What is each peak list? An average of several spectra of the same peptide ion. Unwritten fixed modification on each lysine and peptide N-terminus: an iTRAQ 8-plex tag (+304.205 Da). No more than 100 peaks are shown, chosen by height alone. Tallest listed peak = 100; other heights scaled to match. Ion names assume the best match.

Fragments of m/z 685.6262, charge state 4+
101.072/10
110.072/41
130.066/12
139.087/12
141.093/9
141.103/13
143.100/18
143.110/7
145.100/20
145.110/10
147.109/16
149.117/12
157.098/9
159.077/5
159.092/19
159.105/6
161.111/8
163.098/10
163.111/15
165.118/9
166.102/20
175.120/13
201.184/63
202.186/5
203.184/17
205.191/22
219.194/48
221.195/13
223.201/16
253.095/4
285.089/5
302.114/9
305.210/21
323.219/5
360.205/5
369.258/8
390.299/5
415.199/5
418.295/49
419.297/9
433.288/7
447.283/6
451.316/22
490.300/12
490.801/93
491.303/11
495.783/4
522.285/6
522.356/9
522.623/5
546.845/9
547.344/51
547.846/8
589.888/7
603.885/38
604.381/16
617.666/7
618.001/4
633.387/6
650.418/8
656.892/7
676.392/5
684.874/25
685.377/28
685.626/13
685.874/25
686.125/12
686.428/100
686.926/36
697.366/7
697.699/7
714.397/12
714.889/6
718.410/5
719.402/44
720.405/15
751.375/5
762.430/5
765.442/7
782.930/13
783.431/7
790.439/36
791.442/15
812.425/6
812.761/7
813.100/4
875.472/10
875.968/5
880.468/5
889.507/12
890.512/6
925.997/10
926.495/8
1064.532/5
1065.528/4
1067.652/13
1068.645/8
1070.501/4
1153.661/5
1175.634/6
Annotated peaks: 101.072 is imm Q; 110.072 is imm H; 159.092 is imm W; 305.210 is whole tag; 390.299 is a1+; 418.295 is b1+; 419.297 is b1+ iso1; 451.316 is y1+; 522.285 is y8+++; 522.356 is y2+; 522.623 is y8+++ iso1; 617.666 is y11+++; 618.001 is y11+++ iso1; 633.387 is y3-NH3+; 650.418 is y3+; 656.892 is y6++; 685.626 is parent++++; 685.874 is parent++++ iso1; 686.125 is parent++++ iso2; 697.366 is b13+++; 697.699 is b13+++ iso1; 714.397 is y7++; 714.889 is y7++ iso1; 719.402 is b3+; 720.405 is b3+ iso1; 765.442 is y4+; 782.930 is y8++; 783.431 is y8++ iso1; 790.439 is b4+; 791.442 is b4+ iso1; 875.472 is y10++; 875.968 is y10++ iso1; 880.468 is y5+; 889.507 is b5+; 890.512 is b5+ iso1; 925.997 is y11++; 926.495 is y11++ iso1; 1175.634 is b8+
Candidates: {"LWDAVTGQHDKDDQAK": "almost certain, 99%"}
Monoisotopic mass: 2738.4756 Da | Backbone bonds with an ion: 13 of 15 | Protein's organism: Escherichia coli

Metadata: The sample originates from Escherichia coli. Which fragmentation method? HCD.